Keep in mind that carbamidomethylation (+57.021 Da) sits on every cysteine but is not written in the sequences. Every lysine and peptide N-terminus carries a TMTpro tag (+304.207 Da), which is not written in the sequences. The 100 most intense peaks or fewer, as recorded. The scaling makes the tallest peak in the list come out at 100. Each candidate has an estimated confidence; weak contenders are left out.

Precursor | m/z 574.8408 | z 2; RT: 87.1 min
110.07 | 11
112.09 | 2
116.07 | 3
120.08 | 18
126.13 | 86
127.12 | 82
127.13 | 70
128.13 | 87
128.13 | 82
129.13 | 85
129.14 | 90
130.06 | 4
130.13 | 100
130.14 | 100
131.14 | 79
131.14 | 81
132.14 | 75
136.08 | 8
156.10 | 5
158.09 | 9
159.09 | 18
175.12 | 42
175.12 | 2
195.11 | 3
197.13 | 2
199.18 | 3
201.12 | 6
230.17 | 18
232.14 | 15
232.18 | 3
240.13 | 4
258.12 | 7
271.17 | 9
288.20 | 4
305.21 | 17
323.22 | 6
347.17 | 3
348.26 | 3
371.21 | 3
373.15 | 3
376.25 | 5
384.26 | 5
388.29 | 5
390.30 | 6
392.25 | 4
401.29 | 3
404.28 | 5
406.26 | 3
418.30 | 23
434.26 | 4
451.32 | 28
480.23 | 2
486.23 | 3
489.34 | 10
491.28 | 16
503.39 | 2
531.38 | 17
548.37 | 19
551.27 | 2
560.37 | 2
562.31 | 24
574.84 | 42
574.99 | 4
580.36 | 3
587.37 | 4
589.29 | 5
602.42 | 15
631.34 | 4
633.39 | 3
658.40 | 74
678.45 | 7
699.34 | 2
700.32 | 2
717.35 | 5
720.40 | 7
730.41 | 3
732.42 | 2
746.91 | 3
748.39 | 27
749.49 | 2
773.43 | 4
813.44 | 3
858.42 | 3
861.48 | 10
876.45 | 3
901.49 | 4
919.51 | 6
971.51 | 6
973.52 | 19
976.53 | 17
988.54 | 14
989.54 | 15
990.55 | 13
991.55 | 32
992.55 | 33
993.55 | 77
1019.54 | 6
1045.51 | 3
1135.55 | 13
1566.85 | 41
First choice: ADAWLLR - secure
Mods: only the fixed ones | Chemical formula: C47[13C]7H86N12[15N]2O13 | Theoretical neutral mass: 1147.6674 Da | Intensity explained: 68% | Cleavages seen: 6 of 6 | Source protein: Transmembrane protein 160 (Tmem160, Q9D938) | Location: 58-64 | Taxon: Mus musculus | Precursor neutral mass: 1147.667 Da
Labelled peaks: 130.14: tag reporter; 130.13: tag reporter; 129.14: tag reporter; 128.13: tag reporter; 126.13: tag reporter; 129.13: tag reporter; 128.13: tag reporter; 127.12: tag reporter; 131.14: tag reporter; 131.14: tag reporter; 132.14: tag reporter; 658.40: y5; 127.13: tag reporter; 175.12: y1; 574.84: prec++; 748.39: b4; 562.31: b3; 159.09: imm(W); 305.21: tag ion; 491.28: b2; 861.48: b5; 158.09: y1-NH3; 271.17: y2-NH3; 720.40: a4; 384.26: y3-NH3; 376.25: b1; 288.20: y2; 587.37: y4; 773.43: y6; 371.21: internal AWL; 373.15: internal DAW; 401.29: y3; 348.26: a1; 486.23: internal DAWL; 112.09: imm(R-NH3)

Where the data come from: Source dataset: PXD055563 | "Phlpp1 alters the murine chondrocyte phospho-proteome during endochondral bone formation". Source organism: Mus musculus. Conditions of this sample: material: chondrocytes; extract: total protein (unenriched); fraction: 10. The proteins had been digested by trypsin. Spectra from Orbitrap Fusion Lumos.